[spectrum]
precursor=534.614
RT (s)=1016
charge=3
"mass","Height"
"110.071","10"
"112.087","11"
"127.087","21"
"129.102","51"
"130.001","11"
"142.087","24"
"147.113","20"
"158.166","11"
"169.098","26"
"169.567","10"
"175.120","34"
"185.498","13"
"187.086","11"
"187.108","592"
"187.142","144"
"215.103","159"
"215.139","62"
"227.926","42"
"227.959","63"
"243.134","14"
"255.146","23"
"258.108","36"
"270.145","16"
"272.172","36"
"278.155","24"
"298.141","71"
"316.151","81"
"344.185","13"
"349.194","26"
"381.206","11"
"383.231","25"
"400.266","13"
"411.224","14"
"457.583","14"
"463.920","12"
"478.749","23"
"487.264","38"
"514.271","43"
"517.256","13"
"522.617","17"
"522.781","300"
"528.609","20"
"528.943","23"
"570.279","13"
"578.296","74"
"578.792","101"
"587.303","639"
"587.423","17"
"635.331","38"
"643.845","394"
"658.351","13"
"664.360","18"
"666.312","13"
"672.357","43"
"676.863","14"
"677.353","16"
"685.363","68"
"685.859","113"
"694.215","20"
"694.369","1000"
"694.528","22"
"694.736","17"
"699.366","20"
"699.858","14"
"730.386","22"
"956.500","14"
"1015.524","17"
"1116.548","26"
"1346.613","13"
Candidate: DVTLEASRENSKPR (confidence 99%)
Modified residues: none
Calculated mass: 1600.8169 Da
Matched intensity: 84%
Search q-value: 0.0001
Order not shown by the fragments: D1-V2, S7-R8, E9-S11
Matched peaks:
- 112.087: imm. R-NH3
- 175.120: y1
- 187.108: a2
- 187.142: int. TL-CO
- 215.103: b2
- 215.139: int. TL
- 243.134: int. LE
- 255.146: y2-NH3
- 272.172: y2
- 298.141: b3-H2O
- 316.151: b3
- 344.185: int. TLE
- 400.266: y3
- 411.224: b4-H2O
- 478.749: y8-NH3(2+)
- 487.264: y8(2+)
- 514.271: y9-NH3(2+)
- 522.781: y9(2+)
- 528.609: prec-H2O(3+)
- 528.943: prec-NH3(3+)
- 578.296: y10-H2O(2+)
- 578.792: y10-NH3(2+)
- 587.303: y10(2+)
- 635.331: y11-NH3(2+)
- 643.845: y11(2+)
- 685.363: y12-H2O(2+)
- 685.859: y12-NH3(2+)
- 694.369: y12(2+)
- 730.386: y6
- 956.500: y8-NH3

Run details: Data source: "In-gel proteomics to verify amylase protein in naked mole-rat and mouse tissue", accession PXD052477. Species in the dataset: Mus musculus and Heterocephalus glaber. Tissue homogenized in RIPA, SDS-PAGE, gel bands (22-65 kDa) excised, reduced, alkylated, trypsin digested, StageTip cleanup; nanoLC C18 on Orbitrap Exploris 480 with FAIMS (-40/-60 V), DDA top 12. Recorded for this sample: extract: in-gel tryptic digest. enzyme=trypsin. Precursors were fragmented using HCD; instrument: Orbitrap Exploris 480.